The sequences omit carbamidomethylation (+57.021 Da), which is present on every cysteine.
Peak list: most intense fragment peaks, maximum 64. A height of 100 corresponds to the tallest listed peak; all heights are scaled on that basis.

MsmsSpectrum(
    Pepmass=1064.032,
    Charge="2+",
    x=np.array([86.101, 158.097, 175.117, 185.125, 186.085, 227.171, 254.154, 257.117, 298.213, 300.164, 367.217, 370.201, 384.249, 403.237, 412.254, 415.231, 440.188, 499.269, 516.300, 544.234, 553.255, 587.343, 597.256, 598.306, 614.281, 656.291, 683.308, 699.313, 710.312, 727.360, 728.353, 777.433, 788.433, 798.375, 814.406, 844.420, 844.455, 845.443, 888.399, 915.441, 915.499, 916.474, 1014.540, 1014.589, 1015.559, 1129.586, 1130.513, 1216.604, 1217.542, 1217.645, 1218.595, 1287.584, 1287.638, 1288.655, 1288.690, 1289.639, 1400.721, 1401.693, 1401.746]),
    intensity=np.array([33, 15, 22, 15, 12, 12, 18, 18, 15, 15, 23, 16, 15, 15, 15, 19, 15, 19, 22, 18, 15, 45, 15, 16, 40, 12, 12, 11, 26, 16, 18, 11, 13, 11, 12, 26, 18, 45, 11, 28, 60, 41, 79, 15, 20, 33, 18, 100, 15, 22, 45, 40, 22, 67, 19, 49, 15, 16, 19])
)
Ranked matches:
* ALINADELASDVAGAEALLDR - very strong
Molecular formula: C90H151N25O34
Matched intensity: 38%
Cleavages seen: 14 of 20
Observed mass: 2126.049 Da
Order taken from the database: A1-L2, A5-D6, G14-E16, A17-L18, L19-D20
Fragment ions: 175.117 -> y1 | 185.125 -> b2 | 298.213 -> b3 | 403.237 -> y3 | 412.254 -> b4 | 499.269 -> y10-NH3++ | 587.343 -> y5 | 598.306 -> b6 | 727.360 -> b7 | 814.406 -> y16-NH3++ | 844.455 -> y8 | 915.441 -> y18++ | 915.499 -> y9 | 1014.540 -> y10 | 1129.586 -> y11 | 1216.604 -> y12 | 1287.638 -> y13 | 1400.721 -> y14

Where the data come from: Material from Homo sapiens was analysed. Proteins were digested with trypsin. The measurements were made on TripleTOF 5600.